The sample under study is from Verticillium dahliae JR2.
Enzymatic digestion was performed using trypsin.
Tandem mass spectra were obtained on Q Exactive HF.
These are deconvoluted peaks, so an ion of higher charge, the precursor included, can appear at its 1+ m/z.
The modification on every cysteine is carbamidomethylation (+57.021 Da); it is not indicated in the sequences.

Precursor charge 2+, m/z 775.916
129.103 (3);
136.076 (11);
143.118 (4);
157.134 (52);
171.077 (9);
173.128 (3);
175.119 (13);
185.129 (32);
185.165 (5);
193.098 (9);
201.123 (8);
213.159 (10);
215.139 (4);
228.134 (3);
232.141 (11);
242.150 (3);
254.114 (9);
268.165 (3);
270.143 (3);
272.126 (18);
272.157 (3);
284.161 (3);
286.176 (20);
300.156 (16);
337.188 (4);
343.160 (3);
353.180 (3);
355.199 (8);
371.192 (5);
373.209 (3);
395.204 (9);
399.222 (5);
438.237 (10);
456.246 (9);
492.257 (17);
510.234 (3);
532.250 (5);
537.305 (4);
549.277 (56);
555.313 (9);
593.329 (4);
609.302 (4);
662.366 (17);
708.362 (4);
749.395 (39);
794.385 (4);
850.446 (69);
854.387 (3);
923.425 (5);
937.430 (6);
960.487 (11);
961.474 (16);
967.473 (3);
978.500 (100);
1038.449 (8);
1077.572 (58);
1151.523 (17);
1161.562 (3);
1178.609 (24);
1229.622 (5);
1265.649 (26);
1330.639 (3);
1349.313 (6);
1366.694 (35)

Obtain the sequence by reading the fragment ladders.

Neutral mass 1549.817 Da (precursor m/z 775.916, 2+).

From the C-terminus, the y series, with water plus one proton (19.018) as its origin:
y1 175.119: +156.101 = R
y2 232.141: +57.022 = G
y3 395.204: +163.063 = Y
y4 492.257: +97.053 = P
y5 549.277: +57.020 = G
y6 662.366: +113.089 = L/I
y7 749.395: +87.029 = S
y8 850.446: +101.051 = T
y9 978.500: +128.054 = Q
y10 1077.572: +99.072 = V
y11 1178.609: +101.037 = T
y12 1265.649: +87.040 = S
y13 1366.694: +101.045 = T
From the last y ion to the whole peptide (MH+): 184.13 = a gap that could be A + L/I

b-ion ladder, read starting at the N-terminus, from a single proton (1.007):
b2 185.129: +184.122 = a gap that could be A + L/I
b3 286.176: +101.047 = T
b4 373.209: +87.033 = S

These singly charged ions give only part of the sequence: <184.122>TSTVQTSLGPYGR. Read L as L or I.

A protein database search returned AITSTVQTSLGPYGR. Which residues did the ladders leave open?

The gap of 184.122 is AI, calculated 184.121.
Peptide mass: 1549.810 Da (calculated).

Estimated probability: 99%
Annotation: Imm-Y at 136.076, a2 at 157.134, int TV-CO at 173.128, y1 at 175.119, b2 at 185.129, int TV at 201.123, int IT at 215.139, int VQ at 228.134, y2 at 232.141, b3-H2O at 268.165, b3 at 286.176, b4-H2O at 355.199, b4 at 373.209, y3 at 395.204, b5-H2O at 456.246, y4 at 492.257, y5-NH3 at 532.250, y5 at 549.277, b6-H2O at 555.313, y6 at 662.366, y7 at 749.395, y8 at 850.446, y9-H2O at 960.487, y9-NH3 at 961.474, y9 at 978.500, y10 at 1077.572, y11 at 1178.609, y12 at 1265.649, y13 at 1366.694